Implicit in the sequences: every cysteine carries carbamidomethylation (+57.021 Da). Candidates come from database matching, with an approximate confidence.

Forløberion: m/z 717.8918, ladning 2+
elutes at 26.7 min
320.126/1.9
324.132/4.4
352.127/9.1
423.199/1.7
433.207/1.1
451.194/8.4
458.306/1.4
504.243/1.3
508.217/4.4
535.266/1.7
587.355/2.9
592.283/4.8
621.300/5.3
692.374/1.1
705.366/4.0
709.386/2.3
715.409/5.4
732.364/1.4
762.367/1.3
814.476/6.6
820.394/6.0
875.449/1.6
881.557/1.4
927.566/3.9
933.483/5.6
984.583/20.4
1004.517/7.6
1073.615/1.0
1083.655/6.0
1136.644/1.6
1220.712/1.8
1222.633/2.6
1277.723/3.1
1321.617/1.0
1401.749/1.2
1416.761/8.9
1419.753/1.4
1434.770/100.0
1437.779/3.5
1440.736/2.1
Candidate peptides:
#1 (fo)-EGHVGLVQELLGR: probable, 90%
Calculated monoisotopic mass: 1433.7627 Da | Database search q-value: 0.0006 | Protein's organism: Mus musculus | Neutral mass: 1433.769 Da | Order taken from the database: L10-R13
Peak identities: 458.306: y4, 587.355: y5, 715.409: y6, 814.476: y7, 927.566: y8, 984.583: y9, 1083.655: y10, 1220.712: y11, 1277.723: y12, 352.127: b3, 451.194: b4, 508.217: b5, 621.300: b6, 324.132: a3, 423.199: a4, 709.386: prec-NH3++, 1434.770: prec

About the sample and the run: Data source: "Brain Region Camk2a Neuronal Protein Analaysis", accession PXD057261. Sample origin: Mus musculus. Camk2a+ excitatory neurons in mice were labelled in vivo with a cell-type-specific BONCAT tool (mutant PheRS expressed under Camk2a-Cre), brain regions were dissected, and labelled nascent proteins were enriched and analysed by LC-MS. These runs compare cortex from a BONCAT transgenic mouse with a wild-type background control to identify labelled neuronal proteins. The sample: extract: BONCAT-labelled protein enrichment (DBCO beads). Proteolysis: trypsin. Measurements were performed with timsTOF Pro as the instrument.